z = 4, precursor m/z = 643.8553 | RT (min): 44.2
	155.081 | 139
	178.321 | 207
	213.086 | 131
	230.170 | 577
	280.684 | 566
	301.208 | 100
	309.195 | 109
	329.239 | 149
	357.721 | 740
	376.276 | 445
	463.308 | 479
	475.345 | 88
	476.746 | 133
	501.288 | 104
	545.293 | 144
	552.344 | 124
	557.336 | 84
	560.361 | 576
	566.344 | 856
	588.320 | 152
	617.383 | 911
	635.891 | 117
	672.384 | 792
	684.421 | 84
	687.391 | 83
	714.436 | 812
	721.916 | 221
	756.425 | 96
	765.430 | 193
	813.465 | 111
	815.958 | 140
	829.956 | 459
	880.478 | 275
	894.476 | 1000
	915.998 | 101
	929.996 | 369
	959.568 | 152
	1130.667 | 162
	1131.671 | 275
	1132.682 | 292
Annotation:
* 155.08 = int(PG)
* 213.09 = int(PD)
* 230.17 = cleaved tag
* 280.68 = y3^2
* 301.21 = b1
* 309.20 = y4^2
* 357.72 = y5^2
* 376.28 = y1
* 463.31 = y2
* 501.29 = b3
* 557.34 = b7-H2O^2
* 560.36 = y3
* 566.34 = b7^2
* 588.32 = b4
* 617.38 = y4
* 672.38 = b9^2
* 687.39 = b5
* 714.44 = y5
* 721.92 = b10^2
* 756.43 = b11-H2O^2
* 765.43 = b11^2
* 829.96 = b12^2
* 894.48 = b13^2
* 930.00 = b14^2
* 1131.67 = b7
* 1132.68 = b7 M+1
Assignment: (tmt)-AAESVSK(tmt)PDVSEEAPGPSK(tmt)
Confidence in the match: high, 99%
PTMs: a TMT 6/10/11-plex tag on the N-terminus, a TMT 6/10/11-plex tag on K7 and a TMT 6/10/11-plex tag on K19
Calculated monoisotopic mass: 2571.4000 Da
Bond coverage: 15 of 18
Taxon: Homo sapiens
Order not fixed by the main ion series: A2-E3, S6-K7, P8-D9

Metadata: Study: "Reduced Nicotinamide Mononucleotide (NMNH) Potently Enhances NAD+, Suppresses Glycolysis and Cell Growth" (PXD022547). The origin of the sample is Homo sapiens. Conditions of this sample: material: cultured cells. Proteins were proteolysed with trypsin. The fragmentation method was HCD, and the measurements were made on Orbitrap Fusion Lumos.